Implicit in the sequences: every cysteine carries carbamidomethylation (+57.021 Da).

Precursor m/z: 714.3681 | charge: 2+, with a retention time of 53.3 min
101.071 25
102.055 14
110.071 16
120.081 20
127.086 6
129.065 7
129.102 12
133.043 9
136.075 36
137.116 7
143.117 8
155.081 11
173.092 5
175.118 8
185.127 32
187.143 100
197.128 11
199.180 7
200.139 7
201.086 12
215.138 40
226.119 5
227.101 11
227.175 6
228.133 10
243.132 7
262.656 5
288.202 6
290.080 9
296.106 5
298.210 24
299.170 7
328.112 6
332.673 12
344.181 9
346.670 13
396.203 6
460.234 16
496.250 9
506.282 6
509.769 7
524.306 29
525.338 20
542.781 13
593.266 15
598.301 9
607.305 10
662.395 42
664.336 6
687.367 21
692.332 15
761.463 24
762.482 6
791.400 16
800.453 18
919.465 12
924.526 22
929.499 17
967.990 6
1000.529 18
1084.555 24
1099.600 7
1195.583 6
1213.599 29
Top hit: TLECYVHNLLR[+10.0083] (prob. 0.75); TIECYVHNLLR[+10.0083] (prob. 0.25)
Neutral mass: 1426.722 Da
Peaks accounted for, taking the likeliest candidate:
102.06  immonium E
110.07  immonium H
133.04  immonium C(cam)
136.08  immonium Y
185.13  y1
187.14  a2
197.13  b2-H2O
199.18  int LL-CO
200.14  int NL-CO
215.14  b2
227.18  int LL
228.13  int NL
243.13  int LE
290.08  int EC
298.21  y2
344.18  b3
525.34  y4
542.78  y8²⁺
598.30  y9-H2O²⁺
607.31  y9²⁺
662.40  y5
761.46  y6
924.53  y7
1084.56  y8
1195.58  y9-H2O
1213.60  y9

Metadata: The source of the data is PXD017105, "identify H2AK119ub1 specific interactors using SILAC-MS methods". The material is from Homo sapiens. The sample: strain: HEK293T; material: nuclear extract pull-down; extract: mononucleosome pull-down, in-gel digest; bait: H2AK119ub1 mononucleosome and unmodified H2A mononucleosome mixed. The protein sample was treated with trypsin for digestion. Instrument: Q Exactive; fragmentation: HCD.